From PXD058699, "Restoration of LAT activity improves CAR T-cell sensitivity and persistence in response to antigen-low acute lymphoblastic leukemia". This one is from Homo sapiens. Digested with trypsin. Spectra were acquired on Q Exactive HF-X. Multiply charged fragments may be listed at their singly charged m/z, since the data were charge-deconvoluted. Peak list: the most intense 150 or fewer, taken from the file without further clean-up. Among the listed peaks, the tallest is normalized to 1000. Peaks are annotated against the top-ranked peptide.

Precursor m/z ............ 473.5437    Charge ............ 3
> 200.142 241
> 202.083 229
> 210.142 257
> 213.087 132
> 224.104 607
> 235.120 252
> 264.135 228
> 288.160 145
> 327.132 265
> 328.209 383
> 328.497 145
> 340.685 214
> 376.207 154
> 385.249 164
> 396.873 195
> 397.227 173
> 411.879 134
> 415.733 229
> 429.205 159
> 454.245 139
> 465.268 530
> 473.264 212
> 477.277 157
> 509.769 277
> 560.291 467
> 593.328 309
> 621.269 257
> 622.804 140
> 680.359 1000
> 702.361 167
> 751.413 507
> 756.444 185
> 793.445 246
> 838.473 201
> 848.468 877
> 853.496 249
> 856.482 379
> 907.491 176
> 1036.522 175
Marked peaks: 328.209 is y2; 465.268 is y3; 593.328 is y4; 680.359 is y5; 340.685 is y5++; 793.445 is y6; 397.227 is y6++; 907.491 is y7; 454.245 is y7++; 1036.522 is y8; 202.083 is b2; 509.769 is y8-H2O++; 560.291 is y9-H3PO4++
Potential peptides: {"SNT[Phospho]ENLSQHFR[Label:13C(6)]": "strong"}
PTMs: phosphorylation on T3 and a heavy SILAC label on R11; Molecular formula: C49[13C]6H86N19O23P; Error: +0.7 ppm; Matched intensity: 39%; Bonds covered: 8 of 10; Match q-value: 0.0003; Source protein: LIM domain and actin-binding protein 1 (LIMA1, Q9UHB6); Residues: 55-65; Measured neutral mass: 1417.609 Da; Order not shown by the fragments: S1-N2, F10-R11